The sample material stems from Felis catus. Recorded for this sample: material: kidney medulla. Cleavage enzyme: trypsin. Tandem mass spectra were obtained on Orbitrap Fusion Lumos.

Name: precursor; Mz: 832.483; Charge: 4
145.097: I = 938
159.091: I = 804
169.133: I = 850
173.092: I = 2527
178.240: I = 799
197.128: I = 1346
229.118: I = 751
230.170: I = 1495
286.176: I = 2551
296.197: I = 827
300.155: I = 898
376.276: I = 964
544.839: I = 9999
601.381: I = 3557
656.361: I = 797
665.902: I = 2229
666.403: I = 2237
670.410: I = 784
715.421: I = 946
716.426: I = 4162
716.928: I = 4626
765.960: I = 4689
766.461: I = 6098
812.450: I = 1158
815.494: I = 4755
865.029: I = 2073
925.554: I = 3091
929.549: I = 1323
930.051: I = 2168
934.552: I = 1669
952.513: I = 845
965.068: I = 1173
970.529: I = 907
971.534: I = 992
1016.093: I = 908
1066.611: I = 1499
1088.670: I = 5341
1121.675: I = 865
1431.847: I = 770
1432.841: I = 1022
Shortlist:
1) TALLDAAGVASLLTTAEVVVTEIPK(tmt)EEK(tmt)	99%
Calculated monoisotopic mass: 3325.9002 Da | Explained intensity: 83% | Bonds covered: 15 of 27 | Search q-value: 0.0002 | Source protein: 60 kDa heat shock protein, mitochondrial (A0ABI7YC12) | Position in protein: 517-544 | Observed mass: 3325.903 Da
Explained peaks: {"376.276": "y1", "1088.670": "y5", "544.839": "y5++", "601.381": "y6++", "665.902": "y7++", "1431.847": "y8", "716.426": "y8++", "765.960": "y9++", "815.494": "y10++", "865.029": "y11++", "929.549": "y12++", "965.068": "y13++", "173.092": "b2", "286.176": "b3", "656.361": "b7", "812.450": "b9", "970.529": "b11", "952.513": "b11-H2O", "145.097": "a2", "229.118": "internal LD", "300.155": "internal LDA", "230.170": "intact tag", "666.403": "y7++ M+1", "716.928": "y8++ M+1", "766.461": "y9++ M+1", "930.051": "y12++ M+1", "971.534": "b11 M+1", "1432.841": "y8 M+1"}